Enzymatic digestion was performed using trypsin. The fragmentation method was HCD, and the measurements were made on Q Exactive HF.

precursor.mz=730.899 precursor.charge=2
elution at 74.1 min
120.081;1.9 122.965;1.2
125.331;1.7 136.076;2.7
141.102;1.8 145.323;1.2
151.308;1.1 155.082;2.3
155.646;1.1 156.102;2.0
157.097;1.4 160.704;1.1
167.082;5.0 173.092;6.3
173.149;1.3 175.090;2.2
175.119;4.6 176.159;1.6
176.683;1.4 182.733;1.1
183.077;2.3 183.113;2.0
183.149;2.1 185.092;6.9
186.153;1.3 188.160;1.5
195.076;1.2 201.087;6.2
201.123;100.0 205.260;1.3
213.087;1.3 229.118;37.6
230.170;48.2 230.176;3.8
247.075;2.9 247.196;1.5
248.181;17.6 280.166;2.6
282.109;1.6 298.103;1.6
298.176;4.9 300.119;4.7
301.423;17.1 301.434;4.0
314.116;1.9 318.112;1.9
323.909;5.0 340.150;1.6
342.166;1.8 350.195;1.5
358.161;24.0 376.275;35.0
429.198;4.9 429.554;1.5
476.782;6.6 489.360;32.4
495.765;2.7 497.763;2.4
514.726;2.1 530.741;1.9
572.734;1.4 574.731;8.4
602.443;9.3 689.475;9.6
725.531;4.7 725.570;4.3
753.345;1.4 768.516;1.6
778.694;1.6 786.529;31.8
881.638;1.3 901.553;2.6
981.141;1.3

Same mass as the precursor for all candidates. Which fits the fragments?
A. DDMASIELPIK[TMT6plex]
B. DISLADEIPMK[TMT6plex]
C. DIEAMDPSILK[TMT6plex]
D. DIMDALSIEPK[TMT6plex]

DIEAMDPSILK[TMT6plex], listed as C.

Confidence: very strong, 99%
Fragment annotation:
- int PS-CO, 157.10
- int PS-H2O, 167.08
- int EA-CO, 173.09
- int EA-H2O, 183.08
- int PS, 185.09
- int EA, 201.09
- a2, 201.12
- int DP, 213.09
- b2, 229.12
- whole tag, 230.17
- int MD, 247.08
- int PSI-H2O, 280.17
- int DPS-H2O, 282.11
- int PSI, 298.18
- int DPS, 300.12
- int AMD, 318.11
- b3-H2O, 340.15
- b3, 358.16
- y1, 376.28
- b4, 429.20
- y2, 489.36
- y3, 602.44
- y4, 689.48
- y5-H2O, 768.52
- y5, 786.53
- y6, 901.55